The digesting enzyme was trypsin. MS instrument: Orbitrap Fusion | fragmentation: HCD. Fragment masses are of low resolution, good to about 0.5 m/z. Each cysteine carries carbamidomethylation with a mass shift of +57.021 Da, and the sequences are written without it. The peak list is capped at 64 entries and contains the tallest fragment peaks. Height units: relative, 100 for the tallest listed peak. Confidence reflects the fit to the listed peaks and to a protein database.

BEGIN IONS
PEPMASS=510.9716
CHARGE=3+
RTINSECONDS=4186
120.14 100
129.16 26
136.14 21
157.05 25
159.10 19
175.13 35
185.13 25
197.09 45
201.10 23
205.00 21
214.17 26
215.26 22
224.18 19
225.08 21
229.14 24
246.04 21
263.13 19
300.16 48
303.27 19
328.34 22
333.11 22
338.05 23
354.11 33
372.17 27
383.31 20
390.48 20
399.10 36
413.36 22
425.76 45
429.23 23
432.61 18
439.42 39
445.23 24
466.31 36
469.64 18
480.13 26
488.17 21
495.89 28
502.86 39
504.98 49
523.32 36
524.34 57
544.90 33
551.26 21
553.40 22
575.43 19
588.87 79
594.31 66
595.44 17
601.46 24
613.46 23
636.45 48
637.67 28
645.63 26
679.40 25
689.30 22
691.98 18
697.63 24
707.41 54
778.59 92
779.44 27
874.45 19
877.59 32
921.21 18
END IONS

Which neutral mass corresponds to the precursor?
1529.893 Da, where the mass equals 3 times (m/z − 1.00728).

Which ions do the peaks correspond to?
mz,ion
175.13,y1+ +R
303.27,y2+ +K
466.31,y3+ +Y
594.31,y4+ +Q
707.41,y5+ +L
778.59,y6+ +A
877.59,y7+ +V
439.42,y7++
495.89,y8++ +L
553.40,y9++ +D
588.87,y10++ +A
645.63,y11++ +I
469.64,b9++
679.40,b12++ +QYK
224.18,b2-H2O+
523.32,b5-H2O+
214.17,a2+
524.34,b10-H2O++ or b5-NH3+
504.98,precursor-H2O+++
136.14,imm Y
595.44,y4+ M+1
779.44,y6+ M+1

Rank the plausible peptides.
QLIADLVALQYKR - secure

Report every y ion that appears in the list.
y1, y2, y3, y4, y5, y6, y7, y8, y9, y10 and y11.